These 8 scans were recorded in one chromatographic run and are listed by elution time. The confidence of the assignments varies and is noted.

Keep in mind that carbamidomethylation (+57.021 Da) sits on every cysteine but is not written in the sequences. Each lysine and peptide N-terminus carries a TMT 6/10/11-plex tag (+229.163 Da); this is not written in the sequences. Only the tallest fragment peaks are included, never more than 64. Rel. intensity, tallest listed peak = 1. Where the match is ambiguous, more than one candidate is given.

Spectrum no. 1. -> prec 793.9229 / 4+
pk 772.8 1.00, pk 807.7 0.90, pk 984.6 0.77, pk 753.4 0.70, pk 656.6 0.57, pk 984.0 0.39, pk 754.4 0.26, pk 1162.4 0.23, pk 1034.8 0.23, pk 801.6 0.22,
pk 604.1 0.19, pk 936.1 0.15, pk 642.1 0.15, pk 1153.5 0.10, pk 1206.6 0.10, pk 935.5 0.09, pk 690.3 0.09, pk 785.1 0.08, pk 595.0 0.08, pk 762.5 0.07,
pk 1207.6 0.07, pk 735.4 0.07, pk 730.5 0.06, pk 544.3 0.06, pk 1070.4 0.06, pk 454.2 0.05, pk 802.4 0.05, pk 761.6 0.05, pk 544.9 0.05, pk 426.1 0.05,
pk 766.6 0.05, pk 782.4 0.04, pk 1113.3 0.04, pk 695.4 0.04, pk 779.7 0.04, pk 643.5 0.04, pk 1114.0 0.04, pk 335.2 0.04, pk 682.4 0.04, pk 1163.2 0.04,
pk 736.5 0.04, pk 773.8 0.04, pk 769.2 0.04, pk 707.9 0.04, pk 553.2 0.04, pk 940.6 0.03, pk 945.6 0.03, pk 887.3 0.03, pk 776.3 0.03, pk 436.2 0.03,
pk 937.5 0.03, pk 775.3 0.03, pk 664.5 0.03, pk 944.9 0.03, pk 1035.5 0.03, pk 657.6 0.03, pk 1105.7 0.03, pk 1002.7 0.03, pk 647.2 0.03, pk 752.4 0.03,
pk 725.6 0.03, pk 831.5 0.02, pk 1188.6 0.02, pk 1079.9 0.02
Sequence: AFFSAPPSATPPPQQHPPGPGPHLQNLR
Estimated probability: 90%
Calculated mass: 3171.6569 Da | Bonds covered: 8 of 27 | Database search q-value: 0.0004 | Protein match: Protein PAT1 homolog 1 (PATL1, Q86TB9) | Position in protein: 317-344
Fragment annotation:
604.1 b10^2
642.1 y12^2
643.5 y5
656.6 y18^3
664.5 b4-H2O
682.4 b4
690.3 y19^3
735.4 b5-H2O
736.5 b5-H2O isotope
753.4 b5
754.4 b5 isotope
762.5 y6-H2O
801.6 y23-H2O^3
807.7 y23^3
935.5 y17^2
984.0 y18^2
1105.7 b9
1153.5 y22-H2O^2 or y22-NH3^2
1162.4 y22^2
1206.6 b10
1207.6 b10 isotope

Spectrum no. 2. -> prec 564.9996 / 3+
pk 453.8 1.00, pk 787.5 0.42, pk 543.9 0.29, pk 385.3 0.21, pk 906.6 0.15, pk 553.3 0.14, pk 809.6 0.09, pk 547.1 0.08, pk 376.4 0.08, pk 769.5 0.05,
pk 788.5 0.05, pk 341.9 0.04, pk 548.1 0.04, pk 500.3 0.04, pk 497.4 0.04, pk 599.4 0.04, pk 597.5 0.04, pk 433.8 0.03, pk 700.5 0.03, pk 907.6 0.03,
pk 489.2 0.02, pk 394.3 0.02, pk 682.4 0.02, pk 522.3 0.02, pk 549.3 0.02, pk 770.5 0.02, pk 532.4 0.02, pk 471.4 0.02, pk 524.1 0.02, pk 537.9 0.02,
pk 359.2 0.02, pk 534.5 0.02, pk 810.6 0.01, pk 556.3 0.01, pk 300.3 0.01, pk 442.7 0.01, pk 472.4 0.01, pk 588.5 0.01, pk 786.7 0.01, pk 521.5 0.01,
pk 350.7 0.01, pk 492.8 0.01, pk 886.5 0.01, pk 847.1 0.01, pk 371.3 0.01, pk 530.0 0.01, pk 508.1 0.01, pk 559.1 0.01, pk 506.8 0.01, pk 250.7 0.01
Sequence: AGLQTSPPIVPLDR
Estimated probability: 99%
Calculated mass: 1691.9773 Da | Bonds covered: 4 of 13 | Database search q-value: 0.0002 | Protein match: Peroxisomal membrane protein PEX16 (PEX16, Q9Y5Y5) | Position in protein: 133-146
Fragment annotation:
385.3 y3-H2O
394.3 b6^2
433.8 b7-H2O^2
453.8 y8^2
497.4 y9^2
500.3 y4
597.5 b10^2
682.4 b5-H2O
700.5 b5
769.5 b6-H2O
770.5 b6-H2O isotope
787.5 b6
788.5 b6 isotope
809.6 y7
810.6 y7 isotope
906.6 y8
907.6 y8 isotope

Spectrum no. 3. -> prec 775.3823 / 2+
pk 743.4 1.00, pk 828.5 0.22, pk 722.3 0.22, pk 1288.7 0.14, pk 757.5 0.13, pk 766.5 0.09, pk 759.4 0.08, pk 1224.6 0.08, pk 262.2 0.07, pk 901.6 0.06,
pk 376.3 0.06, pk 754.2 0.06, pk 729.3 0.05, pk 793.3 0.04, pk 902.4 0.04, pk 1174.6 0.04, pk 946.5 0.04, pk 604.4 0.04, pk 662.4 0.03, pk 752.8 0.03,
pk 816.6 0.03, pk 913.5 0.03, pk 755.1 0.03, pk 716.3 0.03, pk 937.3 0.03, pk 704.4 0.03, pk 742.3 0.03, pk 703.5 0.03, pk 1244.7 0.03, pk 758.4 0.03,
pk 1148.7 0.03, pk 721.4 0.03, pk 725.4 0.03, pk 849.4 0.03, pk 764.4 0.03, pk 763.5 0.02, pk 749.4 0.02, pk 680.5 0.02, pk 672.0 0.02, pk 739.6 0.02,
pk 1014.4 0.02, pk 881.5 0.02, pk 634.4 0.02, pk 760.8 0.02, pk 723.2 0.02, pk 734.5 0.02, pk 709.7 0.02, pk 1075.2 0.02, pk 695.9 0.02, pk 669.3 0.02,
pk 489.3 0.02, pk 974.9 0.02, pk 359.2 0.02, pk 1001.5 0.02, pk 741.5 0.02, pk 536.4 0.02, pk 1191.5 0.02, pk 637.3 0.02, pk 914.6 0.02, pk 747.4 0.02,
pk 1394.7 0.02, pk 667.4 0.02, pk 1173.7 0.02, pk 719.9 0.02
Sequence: EFIM(ox)FPYDSR
Estimated probability: 90%
Calculated mass: 1548.7486 Da | Bonds covered: 1 of 9 | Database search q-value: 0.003 | Protein match: Protein TASOR (TASOR, Q9UK61) | Position in protein: 572-581
Fragment annotation:
262.2 y2
1174.6 y9-NH3
1288.7 b8

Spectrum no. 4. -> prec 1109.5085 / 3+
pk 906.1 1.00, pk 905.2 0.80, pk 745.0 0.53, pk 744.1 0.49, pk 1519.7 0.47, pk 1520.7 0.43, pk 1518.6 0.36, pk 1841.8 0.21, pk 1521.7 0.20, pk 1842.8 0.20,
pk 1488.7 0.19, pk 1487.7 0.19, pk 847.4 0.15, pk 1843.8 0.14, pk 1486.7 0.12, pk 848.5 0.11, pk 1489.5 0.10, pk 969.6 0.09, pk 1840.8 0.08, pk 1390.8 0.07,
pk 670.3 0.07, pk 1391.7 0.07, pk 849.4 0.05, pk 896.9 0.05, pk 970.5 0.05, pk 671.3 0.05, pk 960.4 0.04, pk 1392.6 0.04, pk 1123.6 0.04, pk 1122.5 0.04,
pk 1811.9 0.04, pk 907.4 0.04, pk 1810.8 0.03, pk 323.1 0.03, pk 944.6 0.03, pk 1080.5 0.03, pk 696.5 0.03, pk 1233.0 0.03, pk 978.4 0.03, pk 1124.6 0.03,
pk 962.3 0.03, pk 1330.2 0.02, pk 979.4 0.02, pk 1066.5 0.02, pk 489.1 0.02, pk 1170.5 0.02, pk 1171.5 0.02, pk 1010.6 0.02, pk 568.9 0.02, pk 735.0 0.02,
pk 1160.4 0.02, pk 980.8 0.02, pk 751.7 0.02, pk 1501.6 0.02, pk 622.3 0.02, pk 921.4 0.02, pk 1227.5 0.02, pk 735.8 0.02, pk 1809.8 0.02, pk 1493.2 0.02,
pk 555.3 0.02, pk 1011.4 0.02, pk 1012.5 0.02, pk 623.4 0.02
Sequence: DPLDPNECGYQPPGAPPGLGSMPSSSCGPR
Estimated probability: 90%
Calculated mass: 3325.5005 Da | Bonds covered: 12 of 29 | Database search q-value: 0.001 | Protein match: Ribonuclease P protein subunit p25-like protein (RPP25L, Q8N5L8) | Position in protein: 124-153
Fragment annotation:
489.1 y4
555.3 b3
670.3 b4
735.0 y15-H2O^2
744.1 y15^2
847.4 y8
905.2 y19^2
969.6 b16^2
978.4 y9
1010.6 b7
1170.5 b8
1227.5 b9
1390.8 b10
1391.7 b10 isotope
1486.7 y15
1518.6 b11
1840.8 b15

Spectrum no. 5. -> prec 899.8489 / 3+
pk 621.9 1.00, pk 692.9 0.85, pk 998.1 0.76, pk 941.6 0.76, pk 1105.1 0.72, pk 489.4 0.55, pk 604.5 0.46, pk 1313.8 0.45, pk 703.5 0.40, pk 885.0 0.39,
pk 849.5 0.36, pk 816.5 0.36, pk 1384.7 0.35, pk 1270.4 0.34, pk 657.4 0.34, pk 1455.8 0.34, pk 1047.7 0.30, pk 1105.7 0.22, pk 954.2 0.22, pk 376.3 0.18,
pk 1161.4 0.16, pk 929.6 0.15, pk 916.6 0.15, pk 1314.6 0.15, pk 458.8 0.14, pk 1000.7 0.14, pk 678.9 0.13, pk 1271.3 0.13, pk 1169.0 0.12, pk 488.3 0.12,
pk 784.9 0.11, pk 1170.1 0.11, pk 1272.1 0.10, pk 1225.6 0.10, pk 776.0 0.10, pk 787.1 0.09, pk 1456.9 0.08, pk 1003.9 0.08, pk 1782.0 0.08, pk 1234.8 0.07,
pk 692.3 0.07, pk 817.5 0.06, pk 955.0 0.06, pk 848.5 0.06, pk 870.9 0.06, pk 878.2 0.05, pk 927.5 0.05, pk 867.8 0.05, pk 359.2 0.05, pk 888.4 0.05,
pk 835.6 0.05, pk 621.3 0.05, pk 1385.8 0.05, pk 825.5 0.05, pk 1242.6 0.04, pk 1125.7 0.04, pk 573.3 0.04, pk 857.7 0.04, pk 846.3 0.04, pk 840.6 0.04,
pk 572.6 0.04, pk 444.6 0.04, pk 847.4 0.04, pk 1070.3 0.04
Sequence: EEAKPGGDAAPSEALLVDIK
Estimated probability: 99%
Calculated mass: 2696.5205 Da | Bonds covered: 14 of 19 | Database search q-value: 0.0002 | Protein match: G2 and S phase-expressed protein 1 (GTSE1, Q9NYZ3) | Position in protein: 630-649
Fragment annotation:
359.2 b1
376.3 y1
458.8 b4^2
488.3 b2
489.4 y2
604.5 y3
621.9 b8^2
657.4 y10^2 or b9^2
692.9 y11^2 or b10^2
703.5 y4
776.0 b12-H2O^2
784.9 b12^2
816.5 y5
817.5 y5 isotope
840.6 b13-H2O^2
849.5 b13^2
885.0 b14^2
916.6 b4
929.6 y6
941.6 b15^2
998.1 b16^2
1000.7 y7
1047.7 b17^2
1070.3 y17^2
1105.1 b18^2
1105.7 y18^2
1161.4 y19-H2O^2 or b19^2
1225.6 b8-NH3
1242.6 b8
1313.8 y10
1314.6 y10 isotope
1384.7 b10 or y11
1455.8 y12
1456.9 y12 isotope
1782.0 y16

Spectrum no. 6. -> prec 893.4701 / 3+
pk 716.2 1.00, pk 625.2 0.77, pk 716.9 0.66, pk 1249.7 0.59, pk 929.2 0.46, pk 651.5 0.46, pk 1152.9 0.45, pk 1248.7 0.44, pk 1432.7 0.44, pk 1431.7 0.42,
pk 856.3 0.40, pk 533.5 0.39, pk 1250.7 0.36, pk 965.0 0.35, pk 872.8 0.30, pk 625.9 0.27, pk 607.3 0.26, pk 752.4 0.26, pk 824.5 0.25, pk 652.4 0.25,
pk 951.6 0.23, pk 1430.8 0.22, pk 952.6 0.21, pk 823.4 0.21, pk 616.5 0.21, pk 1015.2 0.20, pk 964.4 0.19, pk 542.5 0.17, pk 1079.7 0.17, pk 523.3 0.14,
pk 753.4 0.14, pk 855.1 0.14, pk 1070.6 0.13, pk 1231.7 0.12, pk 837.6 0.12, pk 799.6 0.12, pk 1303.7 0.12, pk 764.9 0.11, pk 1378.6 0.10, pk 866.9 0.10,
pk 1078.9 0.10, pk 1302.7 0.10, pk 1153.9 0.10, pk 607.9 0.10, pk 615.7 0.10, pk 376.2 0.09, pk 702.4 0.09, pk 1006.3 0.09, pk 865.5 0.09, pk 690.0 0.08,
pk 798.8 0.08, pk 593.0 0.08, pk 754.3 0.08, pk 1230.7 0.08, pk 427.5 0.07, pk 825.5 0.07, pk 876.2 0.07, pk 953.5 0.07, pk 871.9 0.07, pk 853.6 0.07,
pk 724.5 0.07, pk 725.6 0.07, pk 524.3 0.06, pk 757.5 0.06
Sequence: MHILEETFAEPSLQATQM(ox)K
Estimated probability: 99%
Calculated mass: 2677.3861 Da | Bonds covered: 11 of 18 | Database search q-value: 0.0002 | Protein match: Myocardin-related transcription factor B (MRTFB, Q9ULH7) | Position in protein: 102-120
Fragment annotation:
376.2 y1
427.5 b5^2
523.3 y2
524.3 y2 isotope
542.5 b7^2
625.2 y9^2
651.5 b9^2
716.2 b10^2
724.5 b4
752.4 y4
753.4 y4 isotope
798.8 y12^2 or b12-H2O^2
823.4 y5
853.6 b5
951.6 y6
1078.9 b17^2
1230.7 b8
1231.7 y9-NH3
1248.7 y9
1430.8 b10

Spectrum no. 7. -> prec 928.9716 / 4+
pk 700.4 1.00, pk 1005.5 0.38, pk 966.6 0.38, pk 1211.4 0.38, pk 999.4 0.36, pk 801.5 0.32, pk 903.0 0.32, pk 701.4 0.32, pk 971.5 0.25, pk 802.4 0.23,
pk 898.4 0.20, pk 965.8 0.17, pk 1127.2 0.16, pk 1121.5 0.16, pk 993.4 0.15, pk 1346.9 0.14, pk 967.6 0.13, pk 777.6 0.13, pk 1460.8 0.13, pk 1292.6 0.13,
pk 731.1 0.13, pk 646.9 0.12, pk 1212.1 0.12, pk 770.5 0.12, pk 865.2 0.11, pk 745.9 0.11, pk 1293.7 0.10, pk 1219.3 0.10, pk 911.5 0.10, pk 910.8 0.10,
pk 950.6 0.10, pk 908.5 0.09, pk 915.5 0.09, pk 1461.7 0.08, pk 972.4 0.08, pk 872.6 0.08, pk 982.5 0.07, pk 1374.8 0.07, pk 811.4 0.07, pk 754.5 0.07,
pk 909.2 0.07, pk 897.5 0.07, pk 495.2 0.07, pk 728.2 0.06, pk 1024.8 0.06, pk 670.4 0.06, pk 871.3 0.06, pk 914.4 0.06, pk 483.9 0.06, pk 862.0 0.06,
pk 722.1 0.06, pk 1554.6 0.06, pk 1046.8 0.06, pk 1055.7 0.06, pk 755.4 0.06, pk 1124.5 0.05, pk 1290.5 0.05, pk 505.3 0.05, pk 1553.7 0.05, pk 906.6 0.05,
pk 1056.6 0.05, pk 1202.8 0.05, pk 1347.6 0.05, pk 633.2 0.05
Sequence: GAM(ox)PPAPVPAGTPAPPGPATMM(ox)PDGTLGLTPPTTER
Estimated probability: 70%
Alternatives: GAM(ox)PPAPVPAGTPAPPGPATM(ox)MPDGTLGLTPPTTER (prob. 20%)
The peaks do not settle the modification site.
Protein match: Non-POU domain-containing octamer-binding protein (NONO, Q15233) | Position in protein: 399-434
Fragment annotation for the leading candidate:
505.3 b3
646.9 b12^2
700.4 y6
701.4 y6 isotope
731.1 b14^2
770.5 b6
801.5 y7
897.5 y8-NH3
914.4 y8
966.6 b8
967.6 b8 isotope
971.5 y9
972.4 y9 isotope
1121.5 b22-H2O^2 or b22-NH3^2
1127.2 y22^2
1211.4 y24^2
1292.6 b12
1293.7 b12 isotope
1460.8 b14
1461.7 b14 isotope

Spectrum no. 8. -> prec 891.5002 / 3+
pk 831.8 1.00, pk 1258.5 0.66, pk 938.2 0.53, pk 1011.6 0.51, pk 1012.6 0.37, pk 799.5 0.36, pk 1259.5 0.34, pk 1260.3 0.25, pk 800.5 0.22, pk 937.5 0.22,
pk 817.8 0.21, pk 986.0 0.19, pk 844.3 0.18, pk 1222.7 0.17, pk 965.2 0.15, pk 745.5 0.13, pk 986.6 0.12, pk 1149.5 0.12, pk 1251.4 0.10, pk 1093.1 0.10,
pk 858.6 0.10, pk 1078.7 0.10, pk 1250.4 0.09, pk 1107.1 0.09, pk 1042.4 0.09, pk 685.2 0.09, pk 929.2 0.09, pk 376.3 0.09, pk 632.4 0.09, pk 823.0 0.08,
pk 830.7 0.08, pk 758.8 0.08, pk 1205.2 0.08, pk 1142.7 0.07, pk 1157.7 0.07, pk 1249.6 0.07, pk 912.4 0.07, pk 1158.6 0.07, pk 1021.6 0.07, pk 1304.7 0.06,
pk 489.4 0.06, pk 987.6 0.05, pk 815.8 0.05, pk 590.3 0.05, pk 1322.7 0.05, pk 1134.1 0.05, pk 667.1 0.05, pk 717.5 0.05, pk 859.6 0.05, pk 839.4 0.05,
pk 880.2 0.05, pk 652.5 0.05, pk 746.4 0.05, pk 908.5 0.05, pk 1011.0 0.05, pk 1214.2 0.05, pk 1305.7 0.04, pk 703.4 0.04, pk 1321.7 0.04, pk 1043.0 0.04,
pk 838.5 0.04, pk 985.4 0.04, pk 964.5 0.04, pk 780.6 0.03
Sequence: CQNILQGNFKPDFYLK
Estimated probability: 99%
Calculated mass: 2671.4765 Da | Bonds covered: 13 of 15 | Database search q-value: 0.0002 | Protein match: Cytokine-like nuclear factor N-PAC (GLYR1, Q49A26) | Position in protein: 486-501
Fragment annotation:
376.3 y1
489.4 y2
632.4 b3
652.5 y3
685.2 y7^2
717.5 a4
745.5 b4
746.4 b4 isotope
799.5 y4
800.5 y4 isotope
815.8 y9^2
831.8 b10^2
844.3 y10^2
858.6 b5
859.6 b5 isotope
880.2 b11^2
937.5 b12^2
964.5 y12^2
986.6 b6
987.6 b6 isotope
1011.6 y6
1012.6 y6 isotope
1149.5 b15^2
1157.7 b8
1304.7 b9
1305.7 b9 isotope

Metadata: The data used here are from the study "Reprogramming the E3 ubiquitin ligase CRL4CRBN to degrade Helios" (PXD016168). The sample was prepared from Homo sapiens. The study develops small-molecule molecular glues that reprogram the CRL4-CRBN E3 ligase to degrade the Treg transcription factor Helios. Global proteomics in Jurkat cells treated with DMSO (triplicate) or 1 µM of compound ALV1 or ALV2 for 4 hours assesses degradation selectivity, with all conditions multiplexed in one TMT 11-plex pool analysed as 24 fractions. Conditions of this sample: run type: fraction series; strain: Jurkat; material: cells; health: T-cell acute lymphoblastic leukemia cell line; time: 4 hours; tmt channels: vehicle (DMSO) x3, ALV1 1 µM, ALV2 1 µM; fraction: 7. Cleaved with trypsin. How were the spectra acquired? On Orbitrap Fusion Lumos, using CID. Fragment m/z values are accurate only to about 0.5.